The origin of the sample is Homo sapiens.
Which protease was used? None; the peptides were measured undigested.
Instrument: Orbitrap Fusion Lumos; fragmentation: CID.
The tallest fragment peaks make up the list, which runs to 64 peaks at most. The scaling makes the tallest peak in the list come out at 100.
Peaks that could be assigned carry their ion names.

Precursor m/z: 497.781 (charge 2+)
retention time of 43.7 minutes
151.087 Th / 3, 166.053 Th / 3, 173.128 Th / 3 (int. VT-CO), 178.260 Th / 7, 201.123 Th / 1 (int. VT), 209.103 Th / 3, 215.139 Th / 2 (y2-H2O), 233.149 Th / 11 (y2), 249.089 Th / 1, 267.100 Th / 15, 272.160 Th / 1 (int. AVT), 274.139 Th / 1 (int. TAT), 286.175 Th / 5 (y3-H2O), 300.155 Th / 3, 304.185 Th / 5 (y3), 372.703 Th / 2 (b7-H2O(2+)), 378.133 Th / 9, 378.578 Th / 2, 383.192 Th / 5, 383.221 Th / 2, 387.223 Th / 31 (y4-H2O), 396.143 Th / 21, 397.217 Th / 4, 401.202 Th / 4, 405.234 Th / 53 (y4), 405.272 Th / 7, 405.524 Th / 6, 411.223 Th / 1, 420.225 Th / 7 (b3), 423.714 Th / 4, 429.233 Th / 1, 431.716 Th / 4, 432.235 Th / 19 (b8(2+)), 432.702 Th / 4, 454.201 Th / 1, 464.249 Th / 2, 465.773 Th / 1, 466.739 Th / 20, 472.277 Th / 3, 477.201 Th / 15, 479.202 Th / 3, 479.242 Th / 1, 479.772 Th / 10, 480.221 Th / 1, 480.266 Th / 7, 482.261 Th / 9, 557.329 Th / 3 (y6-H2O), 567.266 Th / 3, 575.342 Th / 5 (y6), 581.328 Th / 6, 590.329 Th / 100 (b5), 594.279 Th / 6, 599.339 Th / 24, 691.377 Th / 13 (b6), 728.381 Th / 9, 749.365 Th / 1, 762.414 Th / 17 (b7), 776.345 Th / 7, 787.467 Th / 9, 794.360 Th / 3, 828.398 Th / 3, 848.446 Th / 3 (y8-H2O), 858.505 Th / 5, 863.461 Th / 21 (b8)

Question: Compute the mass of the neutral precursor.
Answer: The expression (m/z − 1.00728) × 2 evaluates to 993.547 Da.

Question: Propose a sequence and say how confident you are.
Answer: KYQAVTATL (confident, 99%)